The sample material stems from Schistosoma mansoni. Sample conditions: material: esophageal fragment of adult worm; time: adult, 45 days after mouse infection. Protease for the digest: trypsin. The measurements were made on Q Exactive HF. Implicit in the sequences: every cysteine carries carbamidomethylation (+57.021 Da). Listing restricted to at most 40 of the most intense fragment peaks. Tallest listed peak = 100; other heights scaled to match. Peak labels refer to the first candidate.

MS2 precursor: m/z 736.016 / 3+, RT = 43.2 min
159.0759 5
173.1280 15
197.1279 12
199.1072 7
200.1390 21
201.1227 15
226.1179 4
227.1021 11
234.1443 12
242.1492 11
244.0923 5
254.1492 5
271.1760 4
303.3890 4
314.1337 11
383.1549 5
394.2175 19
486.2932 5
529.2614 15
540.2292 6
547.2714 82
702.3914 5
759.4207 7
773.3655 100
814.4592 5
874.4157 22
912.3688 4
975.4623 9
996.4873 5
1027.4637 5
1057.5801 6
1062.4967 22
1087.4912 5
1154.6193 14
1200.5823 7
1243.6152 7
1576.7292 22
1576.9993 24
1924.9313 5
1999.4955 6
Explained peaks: 773.3655 [y7], 547.2714 [y5], 1062.4967 [y10], 874.4157 [y8], 173.1280 [int(SL-CO)], 529.2614 [y5-H2O], 201.1227 [int(SL)], 234.1443 [y2], 227.1021 [int(PE)], 314.1337 [int(PTD)], 242.1492 [int(LQ)], 975.4623 [y9], 199.1072 [int(TP)], 540.2292 [int(PEPTD)], 254.1492 [b3-H2O], 244.0923 [int(NE)], 159.0759 [b2]
Interpretation: GTIDNESVSLQSTTPEPTDSK
Est. probability: 90%
Alternatives: none in contention
Theoretical neutral mass: 2205.0285 Da | Backbone bonds with an ion: 7 of 20 | Taxon: Schistosoma mansoni